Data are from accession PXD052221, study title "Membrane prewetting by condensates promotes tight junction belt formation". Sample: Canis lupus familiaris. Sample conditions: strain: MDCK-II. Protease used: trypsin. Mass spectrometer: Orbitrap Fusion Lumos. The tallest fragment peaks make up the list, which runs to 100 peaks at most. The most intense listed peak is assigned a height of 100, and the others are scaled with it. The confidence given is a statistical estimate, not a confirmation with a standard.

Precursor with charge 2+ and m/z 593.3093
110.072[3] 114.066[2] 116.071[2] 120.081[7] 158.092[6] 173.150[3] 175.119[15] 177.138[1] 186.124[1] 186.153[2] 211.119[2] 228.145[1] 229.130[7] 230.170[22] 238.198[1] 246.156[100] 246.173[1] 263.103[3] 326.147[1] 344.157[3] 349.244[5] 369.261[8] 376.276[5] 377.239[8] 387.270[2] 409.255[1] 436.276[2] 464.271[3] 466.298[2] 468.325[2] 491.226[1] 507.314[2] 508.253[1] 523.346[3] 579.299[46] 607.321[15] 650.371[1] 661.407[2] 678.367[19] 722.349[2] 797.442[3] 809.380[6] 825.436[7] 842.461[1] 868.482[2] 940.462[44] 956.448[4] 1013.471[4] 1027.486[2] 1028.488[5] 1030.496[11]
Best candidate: (tmt)-FSDVFDAR, probability 0.99
Modifications: a TMT 6/10/11-plex tag on the N-terminus | Calculated monoisotopic mass: 1184.6029 Da | Bonds covered: 7 of 7 | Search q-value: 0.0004 | Taxon: Canis lupus | Observed mass: 1184.604 Da
Marked peaks: 120.081 imm F; 158.092 y(1)-NH3; 175.119 y(1); 228.145 y(2)-H2O; 229.130 y(2)-NH3; 230.170 tag ion; 246.156 y(2); 263.103 internal FD; 344.157 y(3)-NH3; 349.244 a(1); 377.239 b(1); 436.276 a(2); 464.271 b(2); 491.226 y(4)-NH3; 508.253 y(4); 579.299 b(3); 607.321 y(5); 650.371 a(4); 678.367 b(4); 722.349 y(6); 797.442 a(5); 809.380 y(7); 825.436 b(5); 940.462 b(6)